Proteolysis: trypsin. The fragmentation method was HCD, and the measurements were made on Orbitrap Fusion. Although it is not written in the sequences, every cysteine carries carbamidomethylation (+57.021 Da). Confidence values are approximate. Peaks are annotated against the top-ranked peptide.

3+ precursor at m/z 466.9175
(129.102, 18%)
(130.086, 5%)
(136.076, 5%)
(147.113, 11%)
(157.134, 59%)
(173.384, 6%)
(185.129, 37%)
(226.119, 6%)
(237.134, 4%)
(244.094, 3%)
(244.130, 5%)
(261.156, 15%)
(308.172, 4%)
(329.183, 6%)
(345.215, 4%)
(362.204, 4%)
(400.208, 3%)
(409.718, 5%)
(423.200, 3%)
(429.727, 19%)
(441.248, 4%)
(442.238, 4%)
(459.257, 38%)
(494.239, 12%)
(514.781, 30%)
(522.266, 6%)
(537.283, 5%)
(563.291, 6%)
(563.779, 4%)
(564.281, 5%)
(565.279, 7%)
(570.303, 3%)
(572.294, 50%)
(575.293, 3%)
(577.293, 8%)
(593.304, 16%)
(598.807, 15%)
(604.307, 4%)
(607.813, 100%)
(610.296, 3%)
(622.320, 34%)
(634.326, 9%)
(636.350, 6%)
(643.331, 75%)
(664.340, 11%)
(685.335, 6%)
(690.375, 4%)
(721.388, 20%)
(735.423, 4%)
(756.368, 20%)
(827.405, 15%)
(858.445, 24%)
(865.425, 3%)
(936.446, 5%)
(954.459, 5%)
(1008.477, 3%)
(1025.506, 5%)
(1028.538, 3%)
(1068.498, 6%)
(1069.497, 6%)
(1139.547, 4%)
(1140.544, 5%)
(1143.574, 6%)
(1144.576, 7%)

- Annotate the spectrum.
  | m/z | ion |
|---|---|
| 147.113 | y1 +K |
| 261.156 | y2 +N |
| 362.204 | y3 +T |
| 459.257 | y4 +P |
| 622.320 | y5 +Y |
| 721.388 | y6 +V |
| 858.445 | y7 +H |
| 429.727 | y7^2 |
| 514.781 | y9^2 +GL |
| 1143.574 | y10 +N(deam) |
| 572.294 | y10^2 |
| 607.813 | y11^2 +A |
| 643.331 | y12^2 +A |
| 185.129 | b2 +LA |
| 129.102 | y1-H2O |
| 130.086 | y1-NH3 |
| 244.130 | y2-NH3 |
| 441.248 | y4-H2O |
| 604.307 | y5-H2O |
| 563.291 | y10-H2O^2 |
| 563.779 | y10-NH3^2 |
| 598.807 | y11-H2O^2 |
| 634.326 | y12-H2O^2 |
| 157.134 | a2 |
| 237.134 | int HV |
| 244.094 | int AN(deam)G |
| 308.172 | int GLH |
| 423.200 | int N(deam)GLH |
| 136.076 | Imm-Y |
| 1144.576 | y10 iso1 |

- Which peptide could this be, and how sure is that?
  1) LAAN(deam)GLHVYPTNK, 99%